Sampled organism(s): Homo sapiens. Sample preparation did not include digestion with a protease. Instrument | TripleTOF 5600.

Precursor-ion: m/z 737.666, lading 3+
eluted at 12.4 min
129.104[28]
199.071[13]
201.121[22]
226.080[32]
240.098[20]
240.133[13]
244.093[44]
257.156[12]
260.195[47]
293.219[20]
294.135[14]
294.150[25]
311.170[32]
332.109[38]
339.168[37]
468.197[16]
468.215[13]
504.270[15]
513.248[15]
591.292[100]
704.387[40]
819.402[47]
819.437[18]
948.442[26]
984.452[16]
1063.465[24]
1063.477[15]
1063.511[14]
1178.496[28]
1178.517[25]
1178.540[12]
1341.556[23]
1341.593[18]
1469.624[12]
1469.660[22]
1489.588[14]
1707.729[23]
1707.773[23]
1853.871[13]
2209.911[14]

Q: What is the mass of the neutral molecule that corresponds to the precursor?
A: Computed: 2209.976 Da. Method: (m/z − 1.00728) × 3.

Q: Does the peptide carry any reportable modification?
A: No modifications to list.

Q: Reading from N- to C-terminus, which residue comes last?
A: Lysine [K].

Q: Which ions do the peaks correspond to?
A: 260.20 [y2] | 504.27 [y4] | 591.29 [y5] | 704.39 [y6] | 819.40 [y7] | 948.44 [y8] | 1063.48 [y9] | 1178.50 [y10] | 1341.56 [y11] | 1469.66 [y12] | 984.45 [y16(2+)] | 244.09 [b2] | 1707.73 [b14] | 1707.77 [y14-H2O] | 226.08 [b2-H2O] | 339.17 [b3-H2O] | 468.22 [b4-H2O] | 1489.59 [b12-H2O] | 201.12 [IS internal] | 332.11 [SED internal]

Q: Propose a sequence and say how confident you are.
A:
1. ENLEQQKYDDEDISEDIK (99%)

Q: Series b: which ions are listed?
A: b2 and b14.